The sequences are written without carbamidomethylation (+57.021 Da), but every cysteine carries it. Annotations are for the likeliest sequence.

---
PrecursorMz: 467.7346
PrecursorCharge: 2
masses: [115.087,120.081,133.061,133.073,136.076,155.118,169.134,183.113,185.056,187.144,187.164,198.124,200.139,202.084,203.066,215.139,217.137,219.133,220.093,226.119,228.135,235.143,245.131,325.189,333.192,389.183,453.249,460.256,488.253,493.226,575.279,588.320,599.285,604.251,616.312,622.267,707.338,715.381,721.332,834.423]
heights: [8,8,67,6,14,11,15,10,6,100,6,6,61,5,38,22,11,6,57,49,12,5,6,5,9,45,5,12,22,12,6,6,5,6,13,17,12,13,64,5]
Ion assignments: y1 133.061 | immonium Y 136.076 | a2 200.139 | y2-H2O 202.084 | y2-NH3 203.066 | y2 220.093 | b2 228.135 | b3 325.189 | PQY internal 389.183 | b4 453.249 | PQYV internal 488.253 | a5 588.320 | b5-NH3 599.285 | b5 616.312 | y6 707.338 | b6 715.381
Top hit: NLPQYVSN, probability 0.99
PTMs: none
Monoisotopic mass: 933.4556 Da
Specificity: one end was not made by the enzyme

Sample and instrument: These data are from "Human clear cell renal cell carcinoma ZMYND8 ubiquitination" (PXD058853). This sample is of Homo sapiens origin. Sample conditions: strain: HEK293T; material: cell lysate immunoprecipitate; genotype: overexpression of tagged ZMYND8, ubiquitin and SPOP. Peptides were produced with trypsin as the protease. Acquired on LTQ Orbitrap Elite. These are deconvoluted peaks, so an ion of higher charge, the precursor included, can appear at its 1+ m/z.